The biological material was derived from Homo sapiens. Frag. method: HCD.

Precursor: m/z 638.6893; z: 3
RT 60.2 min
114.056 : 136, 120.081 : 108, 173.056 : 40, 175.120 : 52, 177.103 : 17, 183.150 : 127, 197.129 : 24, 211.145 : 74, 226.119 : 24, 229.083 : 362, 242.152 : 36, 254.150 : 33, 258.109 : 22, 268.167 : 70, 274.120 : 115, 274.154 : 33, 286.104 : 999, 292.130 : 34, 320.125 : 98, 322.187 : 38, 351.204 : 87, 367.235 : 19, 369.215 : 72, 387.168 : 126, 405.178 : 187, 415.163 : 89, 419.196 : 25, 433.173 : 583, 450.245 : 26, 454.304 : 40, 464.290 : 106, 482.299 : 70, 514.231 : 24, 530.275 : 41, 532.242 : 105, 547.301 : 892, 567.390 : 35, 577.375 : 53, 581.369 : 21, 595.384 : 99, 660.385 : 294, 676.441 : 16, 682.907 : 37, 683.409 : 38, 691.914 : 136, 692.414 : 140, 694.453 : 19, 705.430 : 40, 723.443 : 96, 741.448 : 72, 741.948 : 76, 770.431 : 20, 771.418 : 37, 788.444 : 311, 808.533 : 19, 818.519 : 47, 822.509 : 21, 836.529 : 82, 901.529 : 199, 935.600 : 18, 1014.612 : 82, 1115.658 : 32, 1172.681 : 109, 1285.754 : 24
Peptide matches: {"[+42.0106]-ADGFVPLGTLLQLPQFR": 0.99}
Modifications: acetylation on the N-terminus | Monoisotopic mass: 1913.0411 Da | Error: +2.6 ppm | Intensity explained: 85% | Bonds covered: 15 of 16 | Source protein: tRNA 2'-phosphotransferase 1 (TRPT1, Q86TN4) | Position in protein: 52-68 | Organism: Homo sapiens | Precursor neutral mass: 1913.046 Da | Residues whose order the peaks leave open: P6-L7
Annotated peaks: 286.104 b3, 547.301 y4, 433.173 b4, 229.083 b2, 788.444 y6, 660.385 y5, 901.529 y7, 405.178 a4, 692.414 y12++ iso1, 691.914 y12++, 114.056 b1, 183.150 internal PL-CO, 1172.681 y10, 120.081 imm F, 532.242 b5, 595.384 internal PLGTLL, 320.125 internal DGF, 415.163 b4-H2O, 1014.612 y8, 741.948 y13++ iso1, 211.145 internal PL, 741.448 y13++, 369.215 internal PLGT, 268.167 internal PLG, 482.299 internal PLGTL, 175.120 y1, 530.275 y4-NH3, 173.056 internal DG, 683.409 y12-H2O++ iso1, 322.187 y2, 771.418 y6-NH3, 682.907 y12-H2O++, 242.152 internal LQ, 274.154 y4++, 1115.658 y9, 450.245 y3, 419.196 internal DGFV, 226.119 internal PQ, 197.129 internal VP, 514.231 b5-H2O, 258.109 a3, 367.235 internal VPLG